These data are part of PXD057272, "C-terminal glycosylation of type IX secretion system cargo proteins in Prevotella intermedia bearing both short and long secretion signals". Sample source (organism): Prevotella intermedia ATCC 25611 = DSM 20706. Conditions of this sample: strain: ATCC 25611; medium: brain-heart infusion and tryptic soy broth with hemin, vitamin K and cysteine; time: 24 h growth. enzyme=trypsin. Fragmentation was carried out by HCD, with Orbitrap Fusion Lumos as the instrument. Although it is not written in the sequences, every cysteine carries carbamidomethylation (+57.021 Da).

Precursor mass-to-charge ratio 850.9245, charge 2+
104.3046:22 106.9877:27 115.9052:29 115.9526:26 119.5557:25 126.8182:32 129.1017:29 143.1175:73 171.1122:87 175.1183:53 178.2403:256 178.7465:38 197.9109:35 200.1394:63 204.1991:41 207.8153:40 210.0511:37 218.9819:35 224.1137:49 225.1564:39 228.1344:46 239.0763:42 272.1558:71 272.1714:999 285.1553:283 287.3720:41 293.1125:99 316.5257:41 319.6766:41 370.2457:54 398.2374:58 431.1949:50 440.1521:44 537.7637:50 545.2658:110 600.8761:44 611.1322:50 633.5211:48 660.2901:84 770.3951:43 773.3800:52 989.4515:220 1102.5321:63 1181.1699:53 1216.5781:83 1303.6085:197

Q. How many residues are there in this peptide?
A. 16 residues in total.

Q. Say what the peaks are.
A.
143.1175 a2
171.1122 b2
175.1183 y1
200.1394 internal LN-CO
228.1344 internal LN
272.1714 y2
285.1553 b3
370.2457 a4
398.2374 b4
545.2658 y5
660.2901 y6
773.3800 y7
989.4515 y9
1102.5321 y10
1216.5781 y11
1303.6085 y12

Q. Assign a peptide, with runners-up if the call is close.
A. GLNISNITDIDGTDPR
Confidence in the match: 0.99
Other possibilities: none in contention

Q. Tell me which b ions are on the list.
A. b2, b3 and b4.

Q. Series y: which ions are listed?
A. y1, y2, y5, y6, y7, y9, y10, y11 and y12.

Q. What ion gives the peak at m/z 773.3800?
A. The m/z 773.3800 peak is y7, meaning the last 7 residues (IDGTDPR), charge 1+.